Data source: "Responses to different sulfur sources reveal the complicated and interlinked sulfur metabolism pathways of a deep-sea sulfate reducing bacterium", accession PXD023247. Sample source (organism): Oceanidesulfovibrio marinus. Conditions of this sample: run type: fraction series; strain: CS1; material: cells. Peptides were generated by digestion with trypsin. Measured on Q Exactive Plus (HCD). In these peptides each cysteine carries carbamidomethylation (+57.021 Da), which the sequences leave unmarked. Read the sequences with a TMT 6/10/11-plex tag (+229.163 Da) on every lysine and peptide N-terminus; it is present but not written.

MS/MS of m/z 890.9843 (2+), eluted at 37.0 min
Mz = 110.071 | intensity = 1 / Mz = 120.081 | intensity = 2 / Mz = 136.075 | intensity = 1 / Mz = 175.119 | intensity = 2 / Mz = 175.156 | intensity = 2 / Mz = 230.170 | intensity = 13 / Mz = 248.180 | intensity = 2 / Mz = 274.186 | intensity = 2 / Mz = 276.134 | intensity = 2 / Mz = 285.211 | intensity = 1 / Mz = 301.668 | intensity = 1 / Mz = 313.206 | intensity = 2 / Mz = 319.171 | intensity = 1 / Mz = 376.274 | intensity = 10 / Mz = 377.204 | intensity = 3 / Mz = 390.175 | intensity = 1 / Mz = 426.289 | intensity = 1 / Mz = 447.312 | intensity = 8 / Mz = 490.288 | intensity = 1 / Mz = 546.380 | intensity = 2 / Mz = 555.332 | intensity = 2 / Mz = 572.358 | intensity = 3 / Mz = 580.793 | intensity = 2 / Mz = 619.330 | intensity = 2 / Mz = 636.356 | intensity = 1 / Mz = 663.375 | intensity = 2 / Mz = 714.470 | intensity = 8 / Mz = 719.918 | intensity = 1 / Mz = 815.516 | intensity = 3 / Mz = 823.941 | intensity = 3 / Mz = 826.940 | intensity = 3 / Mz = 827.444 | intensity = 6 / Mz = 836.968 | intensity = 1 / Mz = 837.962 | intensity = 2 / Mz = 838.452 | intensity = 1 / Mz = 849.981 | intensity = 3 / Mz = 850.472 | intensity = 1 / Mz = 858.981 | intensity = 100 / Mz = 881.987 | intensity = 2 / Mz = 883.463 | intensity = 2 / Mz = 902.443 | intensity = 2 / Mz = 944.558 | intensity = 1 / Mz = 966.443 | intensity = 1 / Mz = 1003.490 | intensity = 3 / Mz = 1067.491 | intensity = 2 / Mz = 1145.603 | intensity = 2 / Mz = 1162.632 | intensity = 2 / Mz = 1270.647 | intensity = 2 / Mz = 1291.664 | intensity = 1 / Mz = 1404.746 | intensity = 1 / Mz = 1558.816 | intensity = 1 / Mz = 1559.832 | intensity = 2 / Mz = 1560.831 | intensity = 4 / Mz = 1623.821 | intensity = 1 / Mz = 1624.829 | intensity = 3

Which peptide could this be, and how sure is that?
#1 M[Oxidation]LEW[Dioxidation]ETPAVAK (0.90)

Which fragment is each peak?
858.981 prec-CH4SO^2, 230.170 tag ion, 376.274 y1, 714.470 y5, 447.312 y2, 1003.490 b6-CH4SO, 377.204 b1, 815.516 y6, 546.380 y3, 555.332 b3-CH4SO, 902.443 b5-CH4SO, 1067.491 b6, 1145.603 y8-NH3, 1270.647 b9-CH4SO, 1162.632 y8, 619.330 b3, 944.558 y7, 1291.664 y9, 966.443 b5, 490.288 b2, 1404.746 y10, 426.289 b2-CH4SO